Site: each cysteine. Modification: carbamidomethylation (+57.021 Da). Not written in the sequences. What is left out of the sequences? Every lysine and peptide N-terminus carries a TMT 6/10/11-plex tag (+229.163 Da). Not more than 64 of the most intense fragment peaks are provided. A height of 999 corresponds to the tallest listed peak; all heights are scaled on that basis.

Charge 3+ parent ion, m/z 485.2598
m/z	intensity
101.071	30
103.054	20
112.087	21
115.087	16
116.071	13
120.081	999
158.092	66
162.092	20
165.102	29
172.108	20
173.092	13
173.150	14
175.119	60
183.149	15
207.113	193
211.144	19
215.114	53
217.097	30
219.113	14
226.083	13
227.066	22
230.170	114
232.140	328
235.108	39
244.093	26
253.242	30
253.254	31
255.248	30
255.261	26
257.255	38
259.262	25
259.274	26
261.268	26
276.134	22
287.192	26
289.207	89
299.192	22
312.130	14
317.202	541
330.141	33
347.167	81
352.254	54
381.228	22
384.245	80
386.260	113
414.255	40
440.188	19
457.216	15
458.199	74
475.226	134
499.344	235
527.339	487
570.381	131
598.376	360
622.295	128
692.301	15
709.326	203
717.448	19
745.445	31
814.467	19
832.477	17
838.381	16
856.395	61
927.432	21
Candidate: SPLAFSFQDGR (99%)
Mass error: +0.8 ppm; Matched intensity: 88%; Backbone bonds with an ion: 10 of 10; Precursor neutral mass: 1452.758 Da; Stretches of unproven order: none
Peaks accounted for:
120.08: immonium F
317.20: b1
527.34: b3
598.38: b4
232.14: y2
499.34: a3
709.33: y6
207.11: int(FS-28)
475.23: y4
570.38: a4
622.30: y5
230.17: cleaved tag
386.26: a2
289.21: a1
347.17: y3
458.20: y4-17
158.09: y1-17
856.40: y7
175.12: y1
215.11: y2-17
414.26: b2
235.11: int(FS)
330.14: y3-17
745.45: b5
101.07: immonium Q
217.10: int(FS-18)
244.09: int(QD)
276.13: int(FQ)
927.43: y8
112.09: immonium R-17
814.47: b6-18
211.14: int(PL)
717.45: a5
832.48: b6
838.38: y7-18
692.30: y6-17
183.15: int(PL-28)
457.22: y4-18
219.11: int(AF)

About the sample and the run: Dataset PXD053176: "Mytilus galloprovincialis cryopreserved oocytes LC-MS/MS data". Organism of origin: Mytilus galloprovincialis. Conditions of this sample: material: oocytes; multiplexed conditions: seawater control, DMSO 1.5 M, ethylene glycol 1.5 M, each cryoprotectant with flash freezing or monitored slow freezing; fraction: 6. Protein cleavage by trypsin. Run on LTQ Orbitrap Elite.